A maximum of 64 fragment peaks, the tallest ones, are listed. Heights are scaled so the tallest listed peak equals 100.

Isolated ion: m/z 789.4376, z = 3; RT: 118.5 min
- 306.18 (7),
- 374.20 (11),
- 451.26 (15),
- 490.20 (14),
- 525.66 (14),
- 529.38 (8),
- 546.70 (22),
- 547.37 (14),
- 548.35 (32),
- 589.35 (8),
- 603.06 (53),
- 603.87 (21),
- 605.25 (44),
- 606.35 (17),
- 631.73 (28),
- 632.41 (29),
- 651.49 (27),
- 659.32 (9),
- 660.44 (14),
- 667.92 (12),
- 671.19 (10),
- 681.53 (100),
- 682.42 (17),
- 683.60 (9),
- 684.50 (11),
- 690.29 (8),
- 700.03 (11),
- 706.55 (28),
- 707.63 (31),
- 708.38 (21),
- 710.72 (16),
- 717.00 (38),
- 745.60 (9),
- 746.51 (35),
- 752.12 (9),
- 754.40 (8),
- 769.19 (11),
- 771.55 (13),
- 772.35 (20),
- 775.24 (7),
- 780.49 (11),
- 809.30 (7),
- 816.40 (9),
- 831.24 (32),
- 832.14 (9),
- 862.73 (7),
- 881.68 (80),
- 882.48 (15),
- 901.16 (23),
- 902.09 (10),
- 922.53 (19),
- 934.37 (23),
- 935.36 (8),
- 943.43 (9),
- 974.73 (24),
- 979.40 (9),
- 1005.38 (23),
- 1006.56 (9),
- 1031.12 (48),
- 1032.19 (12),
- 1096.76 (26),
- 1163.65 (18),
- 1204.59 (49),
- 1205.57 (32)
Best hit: (tmtpro)-VTPVDYLLGVADLTGELMR [high, 90%]
Theoretical neutral mass: 2365.2888 Da | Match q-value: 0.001 | From protein: Translin-associated protein X (TSNAX, Q99598) | Neutral mass: 2365.291 Da
Explained peaks:
b(10)^2	681.53
b(14)^2	881.68
b(17)^2	1031.12
y(5)	605.25
b(11)^2	717.00
y(4)	548.35
b(13)^2	831.24
b(9)^2	631.73
b(18)^2	1096.76
b(16)^2	974.73
b(15)-18^2	901.16
y(8)	934.37
y(9)	1005.38
y(5)+i	606.35
b(5)	816.40
y(9)+i	1006.56
b(6)	979.40
y(8)+i	935.36
y(2)	306.18

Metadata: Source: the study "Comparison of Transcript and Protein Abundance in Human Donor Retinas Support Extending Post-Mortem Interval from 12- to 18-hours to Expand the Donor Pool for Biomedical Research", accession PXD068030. This one is from Homo sapiens. Sample details: material: retina (macular punch inferior to fovea); mixed in multiplex: post-mortem interval 12 h and 18 h, 7 donors; fraction: high pH fraction 34% acetonitrile. Cleavage enzyme: trypsin. The instrument was Orbitrap Eclipse, and the fragmentation method was CID. MS2 resolution: low (0.5 m/z tolerance).